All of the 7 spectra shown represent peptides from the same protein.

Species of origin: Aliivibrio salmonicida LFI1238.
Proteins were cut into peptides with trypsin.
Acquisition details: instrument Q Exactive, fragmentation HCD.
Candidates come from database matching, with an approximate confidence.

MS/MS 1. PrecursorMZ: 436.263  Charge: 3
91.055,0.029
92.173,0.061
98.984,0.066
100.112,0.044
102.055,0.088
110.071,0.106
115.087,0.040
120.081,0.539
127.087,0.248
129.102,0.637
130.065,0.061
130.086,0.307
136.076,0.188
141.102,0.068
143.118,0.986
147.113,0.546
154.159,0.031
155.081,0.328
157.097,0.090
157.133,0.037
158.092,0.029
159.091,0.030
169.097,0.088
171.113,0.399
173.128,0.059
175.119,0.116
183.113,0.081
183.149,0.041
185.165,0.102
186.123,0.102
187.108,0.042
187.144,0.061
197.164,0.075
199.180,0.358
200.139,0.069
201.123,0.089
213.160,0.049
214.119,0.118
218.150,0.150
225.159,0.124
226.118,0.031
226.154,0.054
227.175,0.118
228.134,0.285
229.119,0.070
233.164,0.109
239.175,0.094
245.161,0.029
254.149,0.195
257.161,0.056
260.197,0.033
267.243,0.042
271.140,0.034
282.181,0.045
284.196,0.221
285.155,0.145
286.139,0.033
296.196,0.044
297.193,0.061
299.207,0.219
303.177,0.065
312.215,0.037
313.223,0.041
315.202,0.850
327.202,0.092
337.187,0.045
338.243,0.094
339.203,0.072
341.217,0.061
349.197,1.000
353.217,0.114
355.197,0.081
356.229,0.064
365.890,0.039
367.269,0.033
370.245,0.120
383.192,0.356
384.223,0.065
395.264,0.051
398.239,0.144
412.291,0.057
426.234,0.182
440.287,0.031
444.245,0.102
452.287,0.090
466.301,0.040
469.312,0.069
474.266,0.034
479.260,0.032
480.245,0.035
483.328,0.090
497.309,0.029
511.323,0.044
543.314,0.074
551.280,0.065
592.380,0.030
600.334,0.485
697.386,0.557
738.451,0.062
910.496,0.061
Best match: GLLLGGVPGVEPAK (confidence 0.99)
Annotated peaks: [(102.055, "imm(E)"), (127.087, "internal PG-28"), (129.102, "y1-18"), (130.086, "y1-17"), (141.102, "internal PA-28"), (143.118, "a2"), (147.113, "y1"), (155.081, "internal PG"), (157.097, "internal GV"), (169.097, "internal PA"), (171.113, "b2"), (199.180, "internal LL-28"), (200.139, "y2-18"), (201.123, "y2-17"), (214.119, "internal GGV"), (218.150, "y2"), (227.175, "internal LL"), (228.134, "internal LGG"), (229.119, "internal VE"), (254.149, "internal GVP"), (284.196, "b3"), (286.139, "internal GVE"), (297.193, "y3-18"), (315.202, "y3"), (327.202, "internal LGGV"), (341.217, "internal LLGG"), (349.197, "y7^2"), (353.217, "internal VPGV"), (383.192, "internal PGVE"), (426.234, "y4-18"), (444.245, "y4"), (480.245, "internal PGVEP"), (483.328, "a6"), (511.323, "b6"), (543.314, "y5"), (551.280, "internal PGVEPA"), (592.380, "b7-18"), (600.334, "y6"), (697.386, "y7"), (910.496, "y10")]

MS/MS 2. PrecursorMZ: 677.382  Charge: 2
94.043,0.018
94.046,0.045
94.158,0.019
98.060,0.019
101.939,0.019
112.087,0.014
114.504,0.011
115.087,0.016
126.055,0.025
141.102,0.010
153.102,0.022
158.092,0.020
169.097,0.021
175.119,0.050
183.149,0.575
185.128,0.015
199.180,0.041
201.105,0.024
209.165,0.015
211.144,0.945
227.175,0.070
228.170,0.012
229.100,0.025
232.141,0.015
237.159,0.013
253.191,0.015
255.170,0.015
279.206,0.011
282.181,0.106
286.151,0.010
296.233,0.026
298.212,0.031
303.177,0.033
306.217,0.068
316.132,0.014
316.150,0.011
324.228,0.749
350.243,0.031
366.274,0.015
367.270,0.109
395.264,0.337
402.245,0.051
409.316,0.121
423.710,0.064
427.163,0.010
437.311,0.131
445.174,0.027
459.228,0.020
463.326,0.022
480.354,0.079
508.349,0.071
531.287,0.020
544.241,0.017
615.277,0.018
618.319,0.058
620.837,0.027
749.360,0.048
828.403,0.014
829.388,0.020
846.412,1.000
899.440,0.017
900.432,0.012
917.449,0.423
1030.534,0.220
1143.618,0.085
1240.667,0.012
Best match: LPLLAPMSEVAGR (confidence 0.99)
Annotated peaks: [(112.087, "imm(R-17)"), (141.102, "internal AP-28"), (158.092, "y1-17"), (169.097, "internal AP"), (175.119, "y1"), (183.149, "a2"), (185.128, "internal LA"), (199.180, "internal LL-28"), (201.105, "internal PM-28"), (211.144, "b2"), (227.175, "internal LL"), (229.100, "internal PM"), (232.141, "y2"), (282.181, "internal LAP"), (286.151, "y3-17"), (296.233, "a3"), (298.212, "internal LLA"), (303.177, "y3"), (306.217, "b3-18"), (316.132, "internal PMS"), (316.150, "internal SEV"), (324.228, "b3"), (395.264, "internal PLLA"), (402.245, "y4"), (409.316, "a4"), (423.710, "y8^2"), (437.311, "b4"), (445.174, "internal PMSE"), (459.228, "y9^2"), (480.354, "a5"), (508.349, "b5"), (531.287, "y5"), (544.241, "internal PMSEV"), (615.277, "internal PMSEVA"), (618.319, "y6"), (620.837, "y12^2"), (749.360, "y7"), (828.403, "y8-18"), (829.388, "y8-17"), (846.412, "y8"), (899.440, "y9-18"), (917.449, "y9"), (1030.534, "y10"), (1143.618, "y11"), (1240.667, "y12")]

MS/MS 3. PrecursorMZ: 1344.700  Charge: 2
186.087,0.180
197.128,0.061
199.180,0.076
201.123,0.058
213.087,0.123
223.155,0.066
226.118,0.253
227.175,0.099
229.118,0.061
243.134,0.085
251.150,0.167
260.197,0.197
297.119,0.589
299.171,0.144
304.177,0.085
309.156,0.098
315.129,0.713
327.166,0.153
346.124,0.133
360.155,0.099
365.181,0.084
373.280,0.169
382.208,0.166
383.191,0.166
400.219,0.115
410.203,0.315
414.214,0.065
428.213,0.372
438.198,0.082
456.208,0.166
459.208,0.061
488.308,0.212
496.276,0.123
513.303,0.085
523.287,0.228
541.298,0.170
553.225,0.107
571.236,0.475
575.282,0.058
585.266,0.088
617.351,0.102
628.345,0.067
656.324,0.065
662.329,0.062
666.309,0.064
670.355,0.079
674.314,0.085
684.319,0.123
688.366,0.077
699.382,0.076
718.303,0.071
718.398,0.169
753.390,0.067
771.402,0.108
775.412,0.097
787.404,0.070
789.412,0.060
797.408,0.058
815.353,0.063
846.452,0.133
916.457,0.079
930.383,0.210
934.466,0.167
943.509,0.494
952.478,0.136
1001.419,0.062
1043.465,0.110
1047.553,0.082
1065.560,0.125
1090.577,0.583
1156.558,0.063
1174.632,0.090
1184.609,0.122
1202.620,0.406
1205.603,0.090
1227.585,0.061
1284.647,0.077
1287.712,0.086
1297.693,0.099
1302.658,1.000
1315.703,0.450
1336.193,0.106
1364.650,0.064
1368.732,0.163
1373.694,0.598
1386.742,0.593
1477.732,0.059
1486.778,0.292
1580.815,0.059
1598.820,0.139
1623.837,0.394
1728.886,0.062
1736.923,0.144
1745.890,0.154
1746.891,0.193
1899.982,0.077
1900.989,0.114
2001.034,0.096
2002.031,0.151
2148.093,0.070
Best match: EGQILFTYLHLAPDFPQTEDLIK (confidence 0.99)
Annotated peaks: [(186.087, "internal GQ"), (199.180, "internal IL-28"), (201.123, "internal DL-28"), (213.087, "internal PD"), (223.155, "internal LH-28"), (226.118, "internal PQ"), (227.175, "internal IL"), (229.118, "internal DL"), (251.150, "internal LH"), (260.197, "y2"), (297.119, "b3-18"), (299.171, "internal GQI"), (309.156, "internal PQT-18"), (315.129, "b3"), (327.166, "internal PQT"), (346.124, "internal TED"), (360.155, "internal PDF"), (373.280, "y3"), (400.219, "a4"), (410.203, "b4-18"), (414.214, "internal YLH"), (428.213, "b4"), (456.208, "internal PQTE"), (459.208, "internal TEDL"), (488.308, "y4"), (513.303, "a5"), (523.287, "b5-18"), (541.298, "b5"), (571.236, "internal PQTED"), (585.266, "internal PDFPQ"), (617.351, "y5"), (670.355, "b6-18"), (684.319, "internal PQTEDL"), (688.366, "b6"), (718.398, "y6"), (771.402, "b7-18"), (789.412, "b7"), (846.452, "y7"), (934.466, "b8-18"), (943.509, "y8"), (952.478, "b8"), (1047.553, "b9-18"), (1065.560, "b9"), (1090.577, "y9"), (1174.632, "a10"), (1184.609, "b10-18"), (1202.620, "b10"), (1205.603, "y10"), (1284.647, "y11-18"), (1287.712, "a11"), (1297.693, "b11-18"), (1302.658, "y11"), (1315.703, "b11"), (1336.193, "prec-17^2"), (1368.732, "b12-18"), (1373.694, "y12"), (1386.742, "b12"), (1486.778, "y13"), (1580.815, "b14-18"), (1598.820, "b14"), (1623.837, "y14"), (1736.923, "y15"), (1745.890, "b15"), (1746.891, "b15 isotope"), (1899.982, "y16"), (1900.989, "y16 isotope"), (2001.034, "y17"), (2002.031, "y17 isotope"), (2148.093, "y18")]

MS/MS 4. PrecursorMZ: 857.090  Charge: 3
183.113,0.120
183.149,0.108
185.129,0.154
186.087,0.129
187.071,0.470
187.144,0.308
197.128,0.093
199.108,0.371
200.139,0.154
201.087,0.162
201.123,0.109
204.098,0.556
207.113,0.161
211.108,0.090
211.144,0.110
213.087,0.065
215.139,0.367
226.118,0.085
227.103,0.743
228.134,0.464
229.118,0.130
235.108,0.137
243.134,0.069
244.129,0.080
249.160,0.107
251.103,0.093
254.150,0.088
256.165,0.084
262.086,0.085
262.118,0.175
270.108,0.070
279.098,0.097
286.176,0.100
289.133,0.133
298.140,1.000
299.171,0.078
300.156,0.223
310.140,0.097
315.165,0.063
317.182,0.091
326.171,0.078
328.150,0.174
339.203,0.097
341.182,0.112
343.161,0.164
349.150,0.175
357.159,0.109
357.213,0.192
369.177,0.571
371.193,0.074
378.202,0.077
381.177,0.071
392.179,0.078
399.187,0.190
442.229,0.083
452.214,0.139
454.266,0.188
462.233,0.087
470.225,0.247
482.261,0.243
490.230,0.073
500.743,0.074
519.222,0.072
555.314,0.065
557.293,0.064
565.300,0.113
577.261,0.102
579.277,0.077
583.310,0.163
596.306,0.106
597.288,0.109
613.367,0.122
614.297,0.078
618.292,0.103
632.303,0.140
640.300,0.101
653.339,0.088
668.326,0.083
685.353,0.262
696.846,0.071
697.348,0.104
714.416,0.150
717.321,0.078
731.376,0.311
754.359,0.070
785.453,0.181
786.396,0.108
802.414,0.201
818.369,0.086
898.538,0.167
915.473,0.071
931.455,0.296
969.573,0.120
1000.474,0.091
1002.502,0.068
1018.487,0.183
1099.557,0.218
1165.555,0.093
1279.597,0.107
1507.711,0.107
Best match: ITC[+57.0215]KEVAESFNLDYITPEAALNA (confidence 0.99)
Annotated peaks: [(186.087, "y2-18"), (187.071, "y2-17"), (187.144, "a2"), (197.128, "b2-18"), (204.098, "y2"), (215.139, "b2"), (256.165, "internal AAL"), (298.140, "internal PEA"), (299.171, "y3-18"), (300.156, "y3-17"), (310.140, "internal TPE-18"), (317.182, "y3"), (328.150, "internal TPE"), (343.161, "internal NLD"), (349.150, "internal SFN"), (357.159, "b3-18"), (369.177, "internal PEAA"), (371.193, "y4-17"), (378.202, "internal YIT"), (392.179, "internal LDY"), (399.187, "internal TPEA"), (442.229, "y5-17"), (462.233, "internal SFNL"), (482.261, "internal PEAAL"), (490.230, "internal FNLD"), (500.743, "b9-18^2"), (519.222, "internal TC[+57.0215]KE"), (596.306, "internal PEAALN"), (614.297, "b5-18"), (632.303, "b5"), (640.300, "b11^2"), (668.326, "y7-17"), (685.353, "y7"), (696.846, "b12^2"), (697.348, "b12^2 isotope"), (731.376, "b6"), (754.359, "b13^2"), (786.396, "y8"), (802.414, "b7"), (931.455, "b8"), (1000.474, "b9-18"), (1018.487, "b9"), (1165.555, "b10"), (1279.597, "b11"), (1507.711, "b13")]
Probable co-eluting peptide: TIAAIEAGDKEAATAALAIATPLLDR [z=3] - b3 286.176, b4 357.213, y5 613.367, y6 714.416, y7 785.453, y8 898.538, y9 969.573, b11 1099.557

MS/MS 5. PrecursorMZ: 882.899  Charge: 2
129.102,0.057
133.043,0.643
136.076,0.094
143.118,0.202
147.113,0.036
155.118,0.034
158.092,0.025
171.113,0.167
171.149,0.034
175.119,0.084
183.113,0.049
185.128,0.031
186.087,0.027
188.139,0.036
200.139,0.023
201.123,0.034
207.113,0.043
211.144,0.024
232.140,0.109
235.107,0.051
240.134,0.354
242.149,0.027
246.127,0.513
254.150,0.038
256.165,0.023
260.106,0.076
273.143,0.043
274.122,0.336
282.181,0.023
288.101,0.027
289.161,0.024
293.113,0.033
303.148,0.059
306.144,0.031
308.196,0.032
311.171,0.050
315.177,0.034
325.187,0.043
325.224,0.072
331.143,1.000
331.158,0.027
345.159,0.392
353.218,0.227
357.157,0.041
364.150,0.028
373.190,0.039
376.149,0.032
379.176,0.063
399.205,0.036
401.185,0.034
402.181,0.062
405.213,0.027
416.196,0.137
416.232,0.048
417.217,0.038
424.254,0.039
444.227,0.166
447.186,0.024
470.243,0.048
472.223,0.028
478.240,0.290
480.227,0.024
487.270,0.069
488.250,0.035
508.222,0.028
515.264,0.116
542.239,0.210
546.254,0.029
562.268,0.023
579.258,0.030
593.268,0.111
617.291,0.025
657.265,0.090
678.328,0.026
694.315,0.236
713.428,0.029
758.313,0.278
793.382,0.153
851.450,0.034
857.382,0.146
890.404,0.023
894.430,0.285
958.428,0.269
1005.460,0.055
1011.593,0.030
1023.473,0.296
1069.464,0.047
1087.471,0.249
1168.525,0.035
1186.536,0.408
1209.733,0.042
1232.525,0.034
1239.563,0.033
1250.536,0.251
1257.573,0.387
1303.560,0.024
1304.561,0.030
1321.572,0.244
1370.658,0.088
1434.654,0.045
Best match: AVC[+57.0215]IAYETVTDYM[+15.9949]GR (confidence 0.99)
Annotated peaks: [(133.043, "imm(C(cam))"), (136.076, "imm(Y)"), (143.118, "a2"), (158.092, "y1-17"), (171.113, "b2"), (175.119, "y1"), (232.140, "y2"), (303.148, "a3"), (315.177, "y3-64"), (331.143, "b3"), (345.159, "internal C[+57.0215]IA"), (364.150, "internal AYE"), (373.190, "internal VC[+57.0215]I"), (379.176, "y3"), (416.232, "a4"), (444.227, "b4"), (478.240, "y4-64"), (487.270, "a5"), (508.222, "internal C[+57.0215]IAY"), (515.264, "b5"), (542.239, "y4"), (593.268, "y5-64"), (657.265, "y5"), (678.328, "b6"), (694.315, "y6-64"), (758.313, "y6"), (793.382, "y7-64"), (857.382, "y7"), (890.404, "b8-18"), (894.430, "y8-64"), (958.428, "y8"), (1023.473, "y9-64"), (1069.464, "y9-18"), (1087.471, "y9"), (1186.536, "y10-64"), (1232.525, "y10-18"), (1250.536, "y10"), (1257.573, "y11-64"), (1303.560, "y11-18"), (1304.561, "y11-18 isotope"), (1321.572, "y11"), (1370.658, "y12-64"), (1434.654, "y12")]

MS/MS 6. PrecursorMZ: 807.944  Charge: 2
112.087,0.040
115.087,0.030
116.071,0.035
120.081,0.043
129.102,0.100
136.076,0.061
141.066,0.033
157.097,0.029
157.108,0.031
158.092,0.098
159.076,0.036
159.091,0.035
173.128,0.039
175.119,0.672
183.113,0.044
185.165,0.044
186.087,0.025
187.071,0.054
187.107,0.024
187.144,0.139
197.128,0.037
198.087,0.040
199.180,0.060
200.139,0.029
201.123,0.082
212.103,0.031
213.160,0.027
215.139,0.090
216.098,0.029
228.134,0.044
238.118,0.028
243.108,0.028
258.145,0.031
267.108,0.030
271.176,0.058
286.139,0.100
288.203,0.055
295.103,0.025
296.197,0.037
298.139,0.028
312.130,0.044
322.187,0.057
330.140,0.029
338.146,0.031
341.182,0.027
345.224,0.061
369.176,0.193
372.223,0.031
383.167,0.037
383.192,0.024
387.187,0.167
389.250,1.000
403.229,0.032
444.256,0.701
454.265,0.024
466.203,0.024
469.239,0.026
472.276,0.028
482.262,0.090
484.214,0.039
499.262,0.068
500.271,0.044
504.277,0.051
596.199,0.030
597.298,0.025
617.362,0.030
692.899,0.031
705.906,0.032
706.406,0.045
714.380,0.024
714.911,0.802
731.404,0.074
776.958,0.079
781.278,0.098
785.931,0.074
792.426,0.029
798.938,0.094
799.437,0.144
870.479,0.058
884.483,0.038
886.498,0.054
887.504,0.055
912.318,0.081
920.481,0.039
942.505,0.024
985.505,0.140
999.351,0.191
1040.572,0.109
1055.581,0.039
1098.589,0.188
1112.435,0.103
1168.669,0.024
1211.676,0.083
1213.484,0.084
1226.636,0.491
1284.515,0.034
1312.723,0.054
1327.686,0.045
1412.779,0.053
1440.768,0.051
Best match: ADVTILDRNLDTLR (confidence 0.99)
Annotated peaks: [(112.087, "imm(R-17)"), (157.108, "y1-18"), (158.092, "y1-17"), (159.076, "a2"), (173.128, "internal VT-28"), (175.119, "y1"), (183.113, "internal VT-18"), (187.071, "b2"), (187.144, "internal TI-28"), (197.128, "internal TI-18"), (200.139, "internal NL-28"), (201.123, "internal VT"), (215.139, "internal TI"), (228.134, "internal NL"), (258.145, "a3"), (271.176, "y2-17"), (286.139, "b3"), (288.203, "y2"), (369.176, "b4-18"), (372.223, "y3-17"), (387.187, "b4"), (389.250, "y3"), (444.256, "y7^2"), (472.276, "a5"), (482.262, "b5-18"), (499.262, "internal LDRN"), (500.271, "b5"), (504.277, "y4"), (617.362, "y5"), (705.906, "y12-18^2"), (706.406, "y12-18^2 isotope"), (714.380, "y6-17"), (714.911, "y12^2"), (731.404, "y6"), (798.938, "prec-18^2"), (799.437, "prec-17^2"), (870.479, "y7-17"), (884.483, "b8"), (887.504, "y7"), (985.505, "y8-17"), (1098.589, "y9-17"), (1211.676, "y10-17"), (1226.636, "b11"), (1312.723, "y11-17"), (1327.686, "b12"), (1412.779, "a13"), (1440.768, "b13")]

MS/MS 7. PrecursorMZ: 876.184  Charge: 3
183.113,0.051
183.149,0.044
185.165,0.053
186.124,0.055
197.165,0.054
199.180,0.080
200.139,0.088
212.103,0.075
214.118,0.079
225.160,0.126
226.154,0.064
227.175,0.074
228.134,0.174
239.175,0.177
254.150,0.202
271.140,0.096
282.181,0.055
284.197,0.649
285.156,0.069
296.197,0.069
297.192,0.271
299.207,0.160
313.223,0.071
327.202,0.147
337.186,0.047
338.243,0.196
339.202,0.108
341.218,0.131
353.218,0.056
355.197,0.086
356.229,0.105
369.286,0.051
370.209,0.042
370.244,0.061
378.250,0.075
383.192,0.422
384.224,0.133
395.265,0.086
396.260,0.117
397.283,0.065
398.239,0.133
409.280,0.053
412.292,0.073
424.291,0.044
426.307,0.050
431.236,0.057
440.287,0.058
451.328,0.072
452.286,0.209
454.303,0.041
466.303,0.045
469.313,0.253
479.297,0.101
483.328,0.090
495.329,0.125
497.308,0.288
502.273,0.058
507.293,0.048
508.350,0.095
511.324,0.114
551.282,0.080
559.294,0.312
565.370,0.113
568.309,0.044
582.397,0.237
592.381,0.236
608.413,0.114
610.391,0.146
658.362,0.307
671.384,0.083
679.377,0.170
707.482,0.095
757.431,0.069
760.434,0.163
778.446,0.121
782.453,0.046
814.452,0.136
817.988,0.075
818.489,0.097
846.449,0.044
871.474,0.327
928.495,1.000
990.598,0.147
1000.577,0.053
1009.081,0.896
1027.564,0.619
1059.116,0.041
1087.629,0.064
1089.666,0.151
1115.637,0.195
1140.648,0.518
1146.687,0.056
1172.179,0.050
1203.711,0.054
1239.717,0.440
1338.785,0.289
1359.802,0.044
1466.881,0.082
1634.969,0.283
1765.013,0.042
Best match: GLLLGGVPGVEPAKVVIVGGGVVGANAAR (confidence 0.99)
Annotated peaks: [(199.180, "internal LL-28"), (200.139, "internal AK"), (214.118, "internal GGV"), (227.175, "internal LL"), (228.134, "internal LGG"), (254.150, "internal GVP"), (271.140, "internal VGGG"), (284.197, "b3"), (297.192, "internal PAK"), (299.207, "internal AKV"), (327.202, "internal LGGV"), (341.218, "internal LLGG"), (353.218, "internal VPGV"), (369.286, "a4"), (383.192, "internal PGVE"), (396.260, "internal PAKV"), (397.283, "b4"), (426.307, "a5"), (431.236, "y4"), (454.303, "b5"), (483.328, "a6"), (495.329, "internal PAKVV"), (502.273, "y5"), (511.324, "b6"), (551.282, "internal PGVEPA"), (559.294, "y6"), (582.397, "a7"), (592.381, "b7-18"), (608.413, "internal PAKVVI"), (610.391, "b7"), (658.362, "y7"), (757.431, "y8"), (814.452, "y9"), (817.988, "y18^2"), (818.489, "y18^2 isotope"), (871.474, "y10"), (928.495, "y11"), (1000.577, "y22-17^2"), (1009.081, "y22^2"), (1027.564, "y12"), (1115.637, "y25^2"), (1140.648, "y13"), (1172.179, "y26^2"), (1239.717, "y14"), (1338.785, "y15"), (1466.881, "y16"), (1634.969, "y18")]

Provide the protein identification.
Alanine dehydrogenase (aladh, B6ENN0).

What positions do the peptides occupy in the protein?
EGQILFTYLHLAPDFPQTEDLIK (87-109), AVCIAYETVTDYMGR (112-126), LPLLAPMSEVAGR (127-139), GLLLGGVPGVEPAK (157-170), GLLLGGVPGVEPAKVVIVGGGVVGANAAR (157-185), ADVTILDRNLDTLR (192-205), ITCKEVAESFNLDYITPEAALNA (350-372).

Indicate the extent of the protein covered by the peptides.
Coverage by residue: 117 of 372 (31%).